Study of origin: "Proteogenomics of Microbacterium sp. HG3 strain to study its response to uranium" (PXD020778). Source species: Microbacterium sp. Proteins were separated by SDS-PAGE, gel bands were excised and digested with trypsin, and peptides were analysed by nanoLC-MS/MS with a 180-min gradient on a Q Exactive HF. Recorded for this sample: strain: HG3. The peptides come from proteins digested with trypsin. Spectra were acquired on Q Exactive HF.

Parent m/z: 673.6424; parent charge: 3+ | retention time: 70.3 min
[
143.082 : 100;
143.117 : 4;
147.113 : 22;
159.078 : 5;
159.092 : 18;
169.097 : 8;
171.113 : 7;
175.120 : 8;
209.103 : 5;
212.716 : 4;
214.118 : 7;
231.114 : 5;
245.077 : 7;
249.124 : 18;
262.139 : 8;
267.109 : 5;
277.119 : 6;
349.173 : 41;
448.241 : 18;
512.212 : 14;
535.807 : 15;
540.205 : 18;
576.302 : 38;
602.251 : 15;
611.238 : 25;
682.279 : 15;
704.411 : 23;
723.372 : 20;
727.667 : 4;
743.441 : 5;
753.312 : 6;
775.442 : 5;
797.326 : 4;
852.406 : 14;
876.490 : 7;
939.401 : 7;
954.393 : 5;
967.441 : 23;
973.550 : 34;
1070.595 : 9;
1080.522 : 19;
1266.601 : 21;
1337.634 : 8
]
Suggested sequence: AAASDEHAWIDEFGAVSDK (confidence 0.99)
Modified residues: none | Calculated mass: 2017.9017 Da | Share of listed intensity explained: 64% | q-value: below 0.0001 | Measured neutral mass: 2017.905 Da | Order not shown by the fragments: S4-H7, G14-A15
Peak assignments:
[
143.082 : 100 b2;
143.117 : 4 AV-CO internal;
147.113 : 22 y1;
159.078 : 5 AS internal;
159.092 : 18 Imm-W;
169.097 : 8 ?;
171.113 : 7 AV internal;
175.120 : 8 ?;
209.103 : 5 HA internal;
212.716 : 4 ?;
214.118 : 7 b3;
231.114 : 5 ?;
245.077 : 7 DE internal;
249.124 : 18 ?;
262.139 : 8 y2;
267.109 : 5 EH internal;
277.119 : 6 ?;
349.173 : 41 y3;
448.241 : 18 y4;
512.212 : 14 ?;
535.807 : 15 ?;
540.205 : 18 ?;
576.302 : 38 y6;
602.251 : 15 ?;
611.238 : 25 ?;
682.279 : 15 b7;
704.411 : 23 ?;
723.372 : 20 y7;
727.667 : 4 ?;
743.441 : 5 ?;
753.312 : 6 b8;
775.442 : 5 ?;
797.326 : 4 ?;
852.406 : 14 y8;
876.490 : 7 ?;
939.401 : 7 b9;
954.393 : 5 ?;
967.441 : 23 y9;
973.550 : 34 ?;
1070.595 : 9 ?;
1080.522 : 19 y10;
1266.601 : 21 y11;
1337.634 : 8 y12
]
Probably co-isolated: EFPPTAPYLVGR [z=2] - y1 175.120, b2 277.119, y6 704.411, y7 775.442, y8 876.490, y9 973.550, y10 1070.595